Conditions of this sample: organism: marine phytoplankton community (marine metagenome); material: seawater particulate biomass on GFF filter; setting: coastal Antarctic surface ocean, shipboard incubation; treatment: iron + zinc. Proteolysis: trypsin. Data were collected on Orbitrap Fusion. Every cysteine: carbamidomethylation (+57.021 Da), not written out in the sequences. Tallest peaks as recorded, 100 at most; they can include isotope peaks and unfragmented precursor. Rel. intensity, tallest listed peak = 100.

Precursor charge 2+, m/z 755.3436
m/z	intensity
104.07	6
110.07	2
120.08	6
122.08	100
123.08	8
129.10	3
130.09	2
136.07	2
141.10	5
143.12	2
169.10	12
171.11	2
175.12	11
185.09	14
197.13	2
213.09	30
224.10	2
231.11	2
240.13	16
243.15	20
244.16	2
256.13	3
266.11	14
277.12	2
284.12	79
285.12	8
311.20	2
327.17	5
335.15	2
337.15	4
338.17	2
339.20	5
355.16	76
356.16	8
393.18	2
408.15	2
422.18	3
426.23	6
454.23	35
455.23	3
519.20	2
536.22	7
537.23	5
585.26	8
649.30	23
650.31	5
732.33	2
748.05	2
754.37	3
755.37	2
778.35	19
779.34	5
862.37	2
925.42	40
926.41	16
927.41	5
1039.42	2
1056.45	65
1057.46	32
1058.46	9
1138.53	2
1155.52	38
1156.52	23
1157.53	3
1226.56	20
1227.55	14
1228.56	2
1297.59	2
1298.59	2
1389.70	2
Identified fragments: 175.12 y1 | 335.15 y2 | 422.18 y3 | 536.22 y4 | 649.30 y5 | 778.35 y6 | 925.42 y7 | 1056.45 y8 | 1155.52 y9 | 1226.56 y10 | 1297.59 y11 | 213.09 b2 | 284.12 b3 | 355.16 b4 | 454.23 b5 | 585.26 b6 | 732.33 b7 | 519.20 y4-17 | 1039.42 y8-17 | 266.11 b3-18 | 337.15 b4-18 | 185.09 a2 | 256.13 a3 | 327.17 a4 | 426.23 a5 | 141.10 internal-PA-28 | 143.12 internal-AV-28 | 169.10 internal-PA | 171.11 internal-AV | 231.11 internal-VM | 240.13 internal-PAA | 277.12 internal-FE | 339.20 internal-PAAV | 120.08 immonium F | 285.12 b3 M+1 | 356.16 b4 M+1 | 455.23 b5 M+1 | 537.23 y4 M+1 | 650.31 y5 M+1 | 779.34 y6 M+1 | 1057.46 y8 M+1 | 1058.46 y8 M+2 | 1156.52 y9 M+1 | 1157.53 y9 M+2 | 1227.55 y10 M+1 | 1228.56 y10 M+2 | 1298.59 y11 M+1
Possible peptides:
- DPAAVMFEINSCR (99%)
Modified residues: only the fixed ones
Monoisotopic mass: 1508.6752 Da
Mass error: -1.7 ppm
Explained intensity: 78%
Backbone bonds with an ion: 11 of 12
Measured neutral mass: 1508.673 Da
Order not fixed by the main ion series: D1-P2